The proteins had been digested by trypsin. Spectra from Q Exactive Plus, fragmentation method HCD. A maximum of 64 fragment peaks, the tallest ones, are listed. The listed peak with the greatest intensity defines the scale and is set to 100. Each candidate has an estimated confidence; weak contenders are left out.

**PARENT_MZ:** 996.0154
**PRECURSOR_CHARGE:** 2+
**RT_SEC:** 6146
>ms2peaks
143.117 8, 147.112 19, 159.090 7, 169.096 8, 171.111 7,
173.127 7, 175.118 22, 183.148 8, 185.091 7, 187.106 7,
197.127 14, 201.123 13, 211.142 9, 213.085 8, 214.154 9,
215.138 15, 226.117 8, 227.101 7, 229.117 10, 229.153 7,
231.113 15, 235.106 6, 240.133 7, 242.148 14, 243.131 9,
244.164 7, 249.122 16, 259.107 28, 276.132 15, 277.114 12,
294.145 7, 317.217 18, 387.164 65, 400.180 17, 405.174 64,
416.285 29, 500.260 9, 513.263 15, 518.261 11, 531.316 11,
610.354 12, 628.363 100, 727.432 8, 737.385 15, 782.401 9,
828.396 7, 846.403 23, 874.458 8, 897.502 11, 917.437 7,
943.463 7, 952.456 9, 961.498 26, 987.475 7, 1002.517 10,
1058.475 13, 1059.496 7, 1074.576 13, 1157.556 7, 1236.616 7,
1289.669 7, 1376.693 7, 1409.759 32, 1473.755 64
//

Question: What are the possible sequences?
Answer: EFQLPSSQISM[Oxidation]VPN[Deamidated]VGLK (prob. 0.99)

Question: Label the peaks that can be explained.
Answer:
y1 +K	147.11
y3 +GL	317.22
y4 +V	416.29
y5 +N[Deamidated]	531.32
y6 +P	628.36
y7 +V	727.43
y8 +M[Oxidation]	874.46
y9 +S	961.50
y10 +I	1074.58
y12 +SQ	1289.67
y13 +S	1376.69
y14 +P	1473.76
y14^2	737.39
b2 +EF	277.11
b3 +Q	405.17
b4 +L	518.26
b8	917.44
y9-64	897.50
y14-64	1409.76
b2-18	259.11
b3-18	387.16
a2	249.12
internal GL-28	143.12
internal GL	171.11
internal IS-28	173.13
internal LP-28	183.15
internal PS	185.09
internal VP	197.13
internal IS	201.12
internal LP	211.14
internal PN[Deamidated]	213.09
internal QL-28	214.15
internal QL	242.15
internal FQ	276.13
internal PSSQ	400.18
internal PSSQI	513.26

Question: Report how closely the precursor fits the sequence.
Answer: Against the calculated m/z of 996.0113, the error is +4.1 ppm.

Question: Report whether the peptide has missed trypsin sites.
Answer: No, none.

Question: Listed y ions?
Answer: y1, y3, y4, y5, y6, y7, y8, y9, y10, y12, y13 and y14.